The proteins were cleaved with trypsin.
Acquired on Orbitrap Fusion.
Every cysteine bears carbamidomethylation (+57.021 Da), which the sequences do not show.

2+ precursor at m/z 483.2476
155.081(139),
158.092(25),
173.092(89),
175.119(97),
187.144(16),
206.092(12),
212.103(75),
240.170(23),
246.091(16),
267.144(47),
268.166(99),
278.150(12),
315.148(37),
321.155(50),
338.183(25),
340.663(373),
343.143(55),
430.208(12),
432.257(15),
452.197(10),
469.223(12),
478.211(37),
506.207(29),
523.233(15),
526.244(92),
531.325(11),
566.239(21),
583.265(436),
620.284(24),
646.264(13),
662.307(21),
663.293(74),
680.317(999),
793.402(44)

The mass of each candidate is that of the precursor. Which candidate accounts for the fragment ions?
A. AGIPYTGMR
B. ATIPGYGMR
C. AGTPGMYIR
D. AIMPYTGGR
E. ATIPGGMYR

Candidate E.

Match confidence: confident
Identified fragments: 155.081: b2-H2O, 158.092: y1-NH3, 173.092: b2, 175.119: y1, 212.103: int PGG, 246.091: int GGM, 268.166: b3-H2O, 321.155: y2-NH3, 338.183: y2, 340.663: y6^2, 343.143: int PGGM, 452.197: y3-NH3, 469.223: y3, 506.207: int PGGMY, 526.244: y4, 566.239: y5-NH3, 583.265: y5, 663.293: y6-NH3, 680.317: y6, 793.402: y7